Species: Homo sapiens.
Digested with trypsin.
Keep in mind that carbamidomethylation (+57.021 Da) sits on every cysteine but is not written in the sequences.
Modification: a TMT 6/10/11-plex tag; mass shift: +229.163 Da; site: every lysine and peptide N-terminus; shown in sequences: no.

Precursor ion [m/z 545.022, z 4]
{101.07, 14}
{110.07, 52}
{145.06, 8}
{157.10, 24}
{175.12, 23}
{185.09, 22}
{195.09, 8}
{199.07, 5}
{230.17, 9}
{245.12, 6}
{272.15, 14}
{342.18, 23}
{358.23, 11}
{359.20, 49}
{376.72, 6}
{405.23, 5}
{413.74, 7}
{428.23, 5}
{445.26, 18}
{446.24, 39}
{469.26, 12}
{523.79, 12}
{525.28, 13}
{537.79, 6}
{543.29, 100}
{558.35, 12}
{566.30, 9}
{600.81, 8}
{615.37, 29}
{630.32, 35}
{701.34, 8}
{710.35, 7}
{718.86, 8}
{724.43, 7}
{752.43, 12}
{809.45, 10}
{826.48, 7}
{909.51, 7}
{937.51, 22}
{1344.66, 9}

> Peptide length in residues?
It has 20 residues.

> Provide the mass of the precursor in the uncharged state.
2176.059 Da [(m/z − 1.00728) × 4].

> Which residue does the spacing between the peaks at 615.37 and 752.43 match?
Observed difference: 137.06. Matching residue: histidine (H). Residue mass: 137.06.

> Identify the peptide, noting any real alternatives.
1) QSLGHGQHGSGSGQSPSPSR (99%)

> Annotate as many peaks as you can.
543.29,y5
110.07,immonium H
359.20,y3
446.24,y4
630.32,y6
615.37,b4
157.10,int(SP-CO)
342.18,y3-NH3
175.12,y1
185.09,int(SP)
937.51,b7
445.26,b2
101.07,immonium Q
272.15,y5++
525.28,y5-H2O
558.35,b3
469.26,b7++
752.43,b5
358.23,b1
809.45,b6
1344.66,b12-H2O
230.17,tag ion
566.30,b9++
195.09,int(GH)
701.34,b13-H2O++
145.06,int(GS)
600.81,b10-H2O++
909.51,a7
724.43,a5
710.35,b13++
376.72,b5++
537.79,b8++
245.12,y2-NH3
405.23,b6++
428.23,y4-H2O

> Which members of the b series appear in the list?
b1, b2, b3, b4, b5, b6, b7, b8, b9 and b13.